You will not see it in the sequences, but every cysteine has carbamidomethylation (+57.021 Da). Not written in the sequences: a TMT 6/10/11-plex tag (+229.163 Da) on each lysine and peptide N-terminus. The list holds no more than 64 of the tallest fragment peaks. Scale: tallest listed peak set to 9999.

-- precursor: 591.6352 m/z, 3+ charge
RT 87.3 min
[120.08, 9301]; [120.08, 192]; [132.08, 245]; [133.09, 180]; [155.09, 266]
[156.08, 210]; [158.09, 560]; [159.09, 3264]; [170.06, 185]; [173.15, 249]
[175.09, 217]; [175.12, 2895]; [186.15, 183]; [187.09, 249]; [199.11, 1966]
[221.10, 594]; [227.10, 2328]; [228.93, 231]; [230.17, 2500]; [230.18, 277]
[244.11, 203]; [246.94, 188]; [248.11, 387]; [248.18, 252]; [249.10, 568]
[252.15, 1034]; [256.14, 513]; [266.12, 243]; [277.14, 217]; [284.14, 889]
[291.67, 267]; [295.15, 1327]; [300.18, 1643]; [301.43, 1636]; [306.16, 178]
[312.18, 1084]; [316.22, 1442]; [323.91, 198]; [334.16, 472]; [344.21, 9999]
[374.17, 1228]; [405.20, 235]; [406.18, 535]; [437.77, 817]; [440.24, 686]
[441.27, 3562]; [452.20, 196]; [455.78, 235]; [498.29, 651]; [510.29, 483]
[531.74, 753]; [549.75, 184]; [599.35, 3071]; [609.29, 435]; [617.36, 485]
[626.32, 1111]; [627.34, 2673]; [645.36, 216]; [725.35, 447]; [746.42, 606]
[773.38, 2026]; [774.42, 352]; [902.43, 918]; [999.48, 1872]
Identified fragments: 120.08 is Imm-F, 158.09 is y1-NH3+, 159.09 is Imm-W, 175.12 is y1+, 199.11 is int PE-CO, 227.10 is int PE, 230.17 is tag ion, 256.14 is int PW-CO, 266.12 is int QH, 284.14 is int PW, 295.15 is y2-NH3+, 306.16 is int WF-CO, 312.18 is y2+, 316.22 is a1+, 334.16 is int WF, 344.21 is b1+, 374.17 is int FPE, 440.24 is y3+, 441.27 is b2+, 452.20 is int WQH, 599.35 is a3+, 609.29 is y4-NH3+, 626.32 is y4+, 627.34 is b3+, 746.42 is a4+, 773.38 is y5+, 774.42 is b4+, 902.43 is y6+, 999.48 is y7+
Call: NPWFPEFWQHR
Estimated confidence: 99%
Monoisotopic mass: 1771.8786 Da | Error: +2.9 ppm | Matched intensity: 79% | Protein's organism: Mus musculus | Neutral mass: 1771.884 Da | Residues whose order the peaks leave open: none

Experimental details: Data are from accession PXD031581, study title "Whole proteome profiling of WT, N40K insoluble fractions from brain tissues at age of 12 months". Organism of origin: Mus musculus. Conditions of this sample: run type: fraction series; material: hippocampus; time: 12 months of age; extract: RIPA-insoluble fraction (8 M urea, 2% SDS); tmt mix: wild type and N40K transgenic; fraction: 34. Digestion protease: trypsin. Instrument: Q Exactive HF (fragmentation by HCD).